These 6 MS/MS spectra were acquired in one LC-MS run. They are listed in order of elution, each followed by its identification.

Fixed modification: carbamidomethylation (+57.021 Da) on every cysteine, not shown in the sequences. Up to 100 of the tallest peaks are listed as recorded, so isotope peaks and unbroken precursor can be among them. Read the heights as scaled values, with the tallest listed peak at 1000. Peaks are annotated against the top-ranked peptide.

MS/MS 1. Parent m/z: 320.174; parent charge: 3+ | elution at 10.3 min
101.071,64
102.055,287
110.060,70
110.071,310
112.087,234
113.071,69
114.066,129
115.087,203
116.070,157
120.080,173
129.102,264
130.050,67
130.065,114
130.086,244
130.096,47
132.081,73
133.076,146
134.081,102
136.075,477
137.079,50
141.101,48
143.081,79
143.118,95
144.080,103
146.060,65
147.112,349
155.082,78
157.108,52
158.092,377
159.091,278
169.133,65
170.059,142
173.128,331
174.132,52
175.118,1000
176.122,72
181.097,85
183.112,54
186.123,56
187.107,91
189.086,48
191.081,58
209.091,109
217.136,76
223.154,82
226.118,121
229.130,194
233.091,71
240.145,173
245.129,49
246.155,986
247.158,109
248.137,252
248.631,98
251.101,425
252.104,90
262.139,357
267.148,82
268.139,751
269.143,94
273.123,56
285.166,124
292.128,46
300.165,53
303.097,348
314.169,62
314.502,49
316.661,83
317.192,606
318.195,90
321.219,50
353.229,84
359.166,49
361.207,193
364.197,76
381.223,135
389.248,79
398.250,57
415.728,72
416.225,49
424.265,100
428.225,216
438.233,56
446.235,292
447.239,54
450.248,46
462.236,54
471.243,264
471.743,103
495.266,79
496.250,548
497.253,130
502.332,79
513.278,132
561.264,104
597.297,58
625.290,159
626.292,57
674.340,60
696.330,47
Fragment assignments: 101.071 a1, 102.055 immonium E, 112.087 immonium R-NH3, 115.087 int(AA-CO), 134.081 b2-H2O^2, 143.081 int(AA), 157.108 y1-H2O, 158.092 y1-NH3, 175.118 y1, 176.122 y1 13C, 229.130 y2-NH3, 246.155 y2, 247.158 y2 13C, 248.137 b4-H2O^2, 248.631 b4-NH3^2, 268.139 b2-NH3, 269.143 b2-NH3 13C, 285.166 b2, 300.165 y3-NH3, 314.169 precursor-H2O^3, 314.502 precursor-H2O^3 13C, 317.192 y3, 318.195 y3 13C, 381.223 b3-NH3, 398.250 b3, 415.728 y7^2, 428.225 y4-H2O, 446.235 y4, 447.239 y4 13C, 495.266 b4-H2O, 496.250 b4-NH3, 497.253 b4-NH3 13C, 513.278 b4, 561.264 y5, 625.290 b5-NH3, 626.292 b5-NH3 13C, 674.340 y6, 696.330 b6-NH3
Proposed peptide: QRLDEAAR
Reliability: confident
Lower-ranked matches: nothing close
Modifications: none
Calculated mass: 957.4992 Da
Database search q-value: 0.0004

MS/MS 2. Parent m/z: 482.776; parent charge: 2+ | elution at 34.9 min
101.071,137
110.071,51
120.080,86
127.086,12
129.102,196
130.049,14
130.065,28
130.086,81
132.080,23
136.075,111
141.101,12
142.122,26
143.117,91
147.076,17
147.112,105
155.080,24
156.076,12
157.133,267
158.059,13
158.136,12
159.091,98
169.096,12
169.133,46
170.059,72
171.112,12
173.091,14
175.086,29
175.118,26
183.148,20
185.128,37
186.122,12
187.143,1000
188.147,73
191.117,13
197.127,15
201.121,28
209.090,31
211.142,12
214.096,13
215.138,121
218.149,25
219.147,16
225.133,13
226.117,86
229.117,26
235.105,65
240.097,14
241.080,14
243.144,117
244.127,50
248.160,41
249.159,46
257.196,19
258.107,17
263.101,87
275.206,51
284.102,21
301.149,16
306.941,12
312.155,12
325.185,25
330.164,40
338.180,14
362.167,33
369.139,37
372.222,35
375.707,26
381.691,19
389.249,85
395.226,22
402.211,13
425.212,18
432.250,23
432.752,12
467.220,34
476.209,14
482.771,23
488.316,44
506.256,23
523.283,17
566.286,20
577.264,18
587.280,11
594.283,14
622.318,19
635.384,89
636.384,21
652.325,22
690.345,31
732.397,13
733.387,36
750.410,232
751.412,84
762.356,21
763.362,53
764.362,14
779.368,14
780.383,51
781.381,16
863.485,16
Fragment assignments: 120.080 immonium F, 129.102 y1-H2O, 130.086 y1-NH3, 147.112 y1, 187.143 a2, 188.147 a2 13C, 197.127 b2-H2O, 201.121 int(LD-CO), 215.138 b2, 229.117 int(LD), 235.105 int(DF-CO), 243.144 int(NK), 257.196 y2-H2O, 263.101 int(DF), 275.206 y2, 312.155 b3-H2O, 330.164 b3, 362.167 int(DFV), 372.222 y3-NH3, 375.707 y6^2, 389.249 y3, 432.250 y7^2, 432.752 y7^2 13C, 476.209 int(DFVN), 482.771 precursor^2, 488.316 y4, 635.384 y5, 636.384 y5 13C, 690.345 b6, 732.397 y6-H2O, 733.387 y6-NH3, 750.410 y6, 751.412 y6 13C, 863.485 y7
Proposed peptide: TLDFVNKK
Reliability: confident
Lower-ranked matches: nothing close
Modifications: none
Calculated mass: 963.5389 Da
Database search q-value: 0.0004

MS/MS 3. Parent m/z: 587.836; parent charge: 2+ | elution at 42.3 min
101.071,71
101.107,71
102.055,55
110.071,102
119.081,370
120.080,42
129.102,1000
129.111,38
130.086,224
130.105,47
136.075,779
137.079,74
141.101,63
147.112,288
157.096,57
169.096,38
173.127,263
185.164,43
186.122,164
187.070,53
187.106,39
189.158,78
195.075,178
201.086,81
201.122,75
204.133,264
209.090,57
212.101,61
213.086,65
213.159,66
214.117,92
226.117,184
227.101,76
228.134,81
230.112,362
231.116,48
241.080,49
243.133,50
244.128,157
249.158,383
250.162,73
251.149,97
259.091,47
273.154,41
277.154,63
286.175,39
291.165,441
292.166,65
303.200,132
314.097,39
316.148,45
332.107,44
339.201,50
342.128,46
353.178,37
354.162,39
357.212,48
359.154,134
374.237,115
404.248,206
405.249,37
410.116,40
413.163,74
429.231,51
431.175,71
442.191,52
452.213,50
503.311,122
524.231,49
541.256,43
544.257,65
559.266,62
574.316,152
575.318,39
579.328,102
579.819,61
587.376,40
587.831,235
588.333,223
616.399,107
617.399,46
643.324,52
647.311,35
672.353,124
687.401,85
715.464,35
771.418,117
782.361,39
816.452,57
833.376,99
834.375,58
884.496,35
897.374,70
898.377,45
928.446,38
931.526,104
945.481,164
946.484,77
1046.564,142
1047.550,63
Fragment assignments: 101.107 a1, 129.102 y1-H2O, 130.086 y1-NH3, 130.105 y1-H2O 13C, 147.112 y1, 186.122 y2-H2O, 187.106 y2-NH3, 204.133 y2, 226.117 b2-H2O, 227.101 b2-NH3, 244.128 b2, 273.154 y3-H2O, 291.165 y3, 292.166 y3 13C, 314.097 int(DDT-H2O), 316.148 int(DTV), 332.107 int(DDT), 342.128 b3-NH3, 357.212 int(VISG), 359.154 b3, 404.248 y4, 405.249 y4 13C, 429.231 int(DTVI), 431.175 int(DDTV), 442.191 b4-H2O, 503.311 y5, 541.256 b5-H2O, 559.266 b5, 587.831 precursor^2, 588.333 precursor^2 13C, 616.399 y6, 617.399 y6 13C, 672.353 b6, 715.464 y7, 771.418 b7, 884.496 b8, 1046.564 y10
Proposed peptide: KDDTVIVISGK
Reliability: confident
Lower-ranked matches: nothing close
Modifications: none
Calculated mass: 1173.6605 Da
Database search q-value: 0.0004

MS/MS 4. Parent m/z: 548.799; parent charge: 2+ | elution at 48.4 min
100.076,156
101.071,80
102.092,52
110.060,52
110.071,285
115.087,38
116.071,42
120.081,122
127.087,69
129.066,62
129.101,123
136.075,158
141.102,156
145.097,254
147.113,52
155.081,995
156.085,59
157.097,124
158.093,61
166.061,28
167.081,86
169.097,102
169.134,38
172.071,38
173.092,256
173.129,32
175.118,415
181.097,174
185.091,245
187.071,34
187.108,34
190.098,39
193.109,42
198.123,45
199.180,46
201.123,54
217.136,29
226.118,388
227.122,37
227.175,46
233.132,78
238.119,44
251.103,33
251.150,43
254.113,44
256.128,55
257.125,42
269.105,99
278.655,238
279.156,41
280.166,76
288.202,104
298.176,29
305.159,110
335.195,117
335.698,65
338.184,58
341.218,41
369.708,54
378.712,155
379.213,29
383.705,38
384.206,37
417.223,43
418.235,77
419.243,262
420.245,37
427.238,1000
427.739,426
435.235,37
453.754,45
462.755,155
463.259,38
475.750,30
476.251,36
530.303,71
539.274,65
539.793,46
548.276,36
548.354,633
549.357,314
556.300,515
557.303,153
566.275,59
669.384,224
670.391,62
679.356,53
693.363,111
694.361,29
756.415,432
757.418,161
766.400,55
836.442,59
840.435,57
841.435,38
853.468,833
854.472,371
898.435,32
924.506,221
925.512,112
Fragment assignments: 110.071 immonium H, 141.102 int(AP-CO), 145.097 a2, 155.081 b2-H2O, 156.085 b2-H2O 13C, 157.097 int(PS-CO), 158.093 y1-NH3, 167.081 int(PS-H2O), 169.097 int(AP), 173.092 b2, 173.129 int(SI-CO), 175.118 y1, 185.091 int(PS), 201.123 int(SI), 226.118 b3-H2O, 227.122 b3-H2O 13C, 238.119 int(APS-H2O), 251.150 int(IH), 256.128 int(APS), 269.105 int(HM), 280.166 int(PSI-H2O), 288.202 y2, 298.176 int(PSI), 335.195 y5^2, 335.698 y5^2 13C, 338.184 int(SIH), 369.708 y6-H2O^2, 378.712 y6^2, 379.213 y6^2 13C, 418.235 y7-H2O^2, 419.243 y3, 420.245 y3 13C, 427.238 y7^2, 427.739 y7^2 13C, 435.235 int(PSIH), 453.754 y8-H2O^2, 462.755 y8^2, 463.259 y8^2 13C, 539.274 y4-NH3, 539.793 precursor-H2O^2, 556.300 y4, 557.303 y4 13C, 566.275 int(PSIHM), 669.384 y5, 670.391 y5 13C, 679.356 int(PSIHMI), 756.415 y6, 757.418 y6 13C, 836.442 y7-NH3, 853.468 y7, 854.472 y7 13C, 924.506 y8, 925.512 y8 13C
Proposed peptide: ATAPSIHMIR
Reliability: confident
Lower-ranked matches: nothing close
Modifications: none
Calculated mass: 1095.5859 Da
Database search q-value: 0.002
Looks chimeric with: AGQFYINQR [z=2] - 129.066 b2, 257.125 b3, 530.303 y4, 693.363 y5, 840.435 y6

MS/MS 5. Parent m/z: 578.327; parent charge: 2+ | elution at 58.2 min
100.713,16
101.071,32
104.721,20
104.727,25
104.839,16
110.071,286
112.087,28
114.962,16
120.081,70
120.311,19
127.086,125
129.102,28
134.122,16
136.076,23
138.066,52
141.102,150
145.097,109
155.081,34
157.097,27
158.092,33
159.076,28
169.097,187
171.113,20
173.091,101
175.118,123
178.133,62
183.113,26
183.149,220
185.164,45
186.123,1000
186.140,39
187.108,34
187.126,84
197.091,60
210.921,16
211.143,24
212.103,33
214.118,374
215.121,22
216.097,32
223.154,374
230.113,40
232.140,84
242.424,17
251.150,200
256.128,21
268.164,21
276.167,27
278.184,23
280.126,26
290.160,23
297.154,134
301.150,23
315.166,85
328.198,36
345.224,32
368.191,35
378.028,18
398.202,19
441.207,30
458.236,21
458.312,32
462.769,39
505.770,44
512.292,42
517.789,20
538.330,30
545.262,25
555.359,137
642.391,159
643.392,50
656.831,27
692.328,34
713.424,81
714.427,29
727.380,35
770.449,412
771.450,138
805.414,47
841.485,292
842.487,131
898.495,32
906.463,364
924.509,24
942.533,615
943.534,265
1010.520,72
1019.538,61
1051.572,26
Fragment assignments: 112.087 immonium R-NH3, 145.097 int(TA-CO), 155.081 int(TA-H2O), 158.092 y1-NH3, 159.076 int(AS), 171.113 int(IG), 173.091 int(TA), 175.118 y1, 183.149 int(PI-CO), 186.123 a2, 187.126 a2 13C, 197.091 b2-NH3, 211.143 int(PI), 212.103 int(TAG-H2O), 214.118 b2, 215.121 b2 13C, 216.097 int(GAS), 230.113 int(TAG), 256.128 int(ASP), 268.164 int(PIG), 297.154 b3-H2O, 301.150 int(TAGA), 315.166 b3, 328.198 y3-NH3, 345.224 y3, 368.191 b4-H2O, 458.312 y4, 462.769 y10-H2O^2, 538.330 y5-NH3, 555.359 y5, 642.391 y6, 643.392 y6 13C, 713.424 y7, 714.427 y7 13C, 770.449 y8, 771.450 y8 13C, 841.485 y9, 842.487 y9 13C, 942.533 y10, 943.534 y10 13C
Proposed peptide: NVTAGASPIGLR
Reliability: confident
Lower-ranked matches: nothing close
Modifications: none
Calculated mass: 1154.6408 Da
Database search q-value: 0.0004

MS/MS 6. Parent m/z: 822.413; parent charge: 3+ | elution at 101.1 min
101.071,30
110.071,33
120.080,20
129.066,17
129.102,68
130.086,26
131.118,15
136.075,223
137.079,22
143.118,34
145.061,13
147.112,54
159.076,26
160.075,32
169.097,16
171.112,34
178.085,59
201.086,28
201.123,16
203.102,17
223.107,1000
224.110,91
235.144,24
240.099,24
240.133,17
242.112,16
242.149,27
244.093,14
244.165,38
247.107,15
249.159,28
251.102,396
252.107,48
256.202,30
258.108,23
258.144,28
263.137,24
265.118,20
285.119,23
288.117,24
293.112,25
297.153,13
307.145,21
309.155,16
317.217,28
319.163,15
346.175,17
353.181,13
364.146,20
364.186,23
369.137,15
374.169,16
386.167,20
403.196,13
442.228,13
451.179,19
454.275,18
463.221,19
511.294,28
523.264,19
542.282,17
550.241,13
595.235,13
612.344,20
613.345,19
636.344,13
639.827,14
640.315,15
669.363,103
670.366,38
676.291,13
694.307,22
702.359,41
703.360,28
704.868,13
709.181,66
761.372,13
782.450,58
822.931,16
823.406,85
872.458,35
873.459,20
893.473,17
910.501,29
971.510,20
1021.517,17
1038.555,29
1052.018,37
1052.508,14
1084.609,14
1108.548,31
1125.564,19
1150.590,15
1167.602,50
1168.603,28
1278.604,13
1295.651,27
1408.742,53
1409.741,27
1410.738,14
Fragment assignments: 101.071 immonium Q, 110.071 immonium H, 129.102 y1-H2O, 130.086 y1-NH3, 136.075 immonium Y, 137.079 immonium Y 13C, 143.118 int(LG-CO), 145.061 int(GS), 147.112 y1, 159.076 int(SA), 171.112 int(LG), 201.086 int(AE), 223.107 a2, 224.110 a2 13C, 235.144 int(YV-CO), 240.133 int(LGS-H2O), 242.149 int(LQ), 251.102 b2, 252.107 b2 13C, 258.108 int(QE), 258.144 int(LGS), 263.137 int(YV), 265.118 int(EY-CO), 288.117 int(SAE), 293.112 int(EY), 317.217 y3, 346.175 b3-H2O, 364.146 int(AEY), 364.186 b3, 386.167 int(QEQ), 403.196 b4-H2O, 451.179 int(SAEY), 454.275 y4, 511.294 y5, 612.344 y6, 639.827 y12-NH3^2, 669.363 y7, 670.366 y7 13C, 704.868 y13^2, 782.450 y8, 893.473 y9-NH3, 910.501 y9, 1021.517 y10-NH3, 1038.555 y10, 1150.590 y11-NH3, 1167.602 y11, 1168.603 y11 13C, 1295.651 y12, 1408.742 y13, 1409.741 y13 13C, 1410.738 y13 13C2
Proposed peptide: SYLGSSAEYVLQEQQLGTGHAVK
Reliability: confident
Lower-ranked matches: nothing close
Modifications: none
Calculated mass: 2464.2234 Da
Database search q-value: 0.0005

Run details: Protein digestion was performed with trypsin. The instrument in this experiment was Q Exactive; ions were fragmented by HCD.